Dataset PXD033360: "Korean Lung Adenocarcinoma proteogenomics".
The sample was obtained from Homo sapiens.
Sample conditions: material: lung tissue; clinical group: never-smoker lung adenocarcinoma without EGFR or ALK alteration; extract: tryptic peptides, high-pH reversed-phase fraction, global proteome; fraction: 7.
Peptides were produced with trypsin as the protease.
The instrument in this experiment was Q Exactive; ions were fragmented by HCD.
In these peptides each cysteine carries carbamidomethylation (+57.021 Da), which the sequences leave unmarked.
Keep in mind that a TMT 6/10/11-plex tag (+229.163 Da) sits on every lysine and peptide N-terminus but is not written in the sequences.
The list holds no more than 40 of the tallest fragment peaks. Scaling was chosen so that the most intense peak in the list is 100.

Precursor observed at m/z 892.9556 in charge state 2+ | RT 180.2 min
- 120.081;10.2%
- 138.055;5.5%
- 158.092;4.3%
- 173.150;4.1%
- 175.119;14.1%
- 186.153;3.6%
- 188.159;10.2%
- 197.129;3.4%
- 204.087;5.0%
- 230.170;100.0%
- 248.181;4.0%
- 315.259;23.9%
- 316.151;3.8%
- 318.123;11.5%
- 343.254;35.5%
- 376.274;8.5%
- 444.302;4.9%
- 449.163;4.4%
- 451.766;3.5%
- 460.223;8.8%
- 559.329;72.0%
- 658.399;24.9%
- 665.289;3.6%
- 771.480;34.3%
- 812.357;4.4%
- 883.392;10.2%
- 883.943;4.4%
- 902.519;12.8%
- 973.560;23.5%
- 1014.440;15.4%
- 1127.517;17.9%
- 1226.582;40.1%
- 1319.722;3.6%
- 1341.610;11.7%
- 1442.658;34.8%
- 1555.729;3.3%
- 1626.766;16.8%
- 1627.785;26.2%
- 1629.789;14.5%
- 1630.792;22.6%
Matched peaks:
- F immonium, 120.081
- y1-NH3, 158.092
- y1, 175.119
- intact tag, 230.170
- a1, 315.259
- TDV internal, 316.151
- y2-NH3, 318.123
- b1, 343.254
- b2, 444.302
- y3-NH3, 449.163
- b3, 559.329
- b4, 658.399
- y5, 665.289
- b5, 771.480
- y6, 812.357
- y7, 883.392
- p-H2O²⁺, 883.943
- b6, 902.519
- b7, 973.560
- y8, 1014.440
- y9, 1127.517
- y10, 1226.582
- b10, 1319.722
- y11, 1341.610
- y12, 1442.658
Candidates:
  ITDVIMAFQAMCR	0.99
Calculated mass: 1783.8986 Da; Error: -1.1 ppm; Explained intensity: 79%; Backbone bonds with an ion: 10 of 12; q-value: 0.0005; Source protein: Myosin-11 (MYH11, P35749); Precursor neutral mass: 1783.897 Da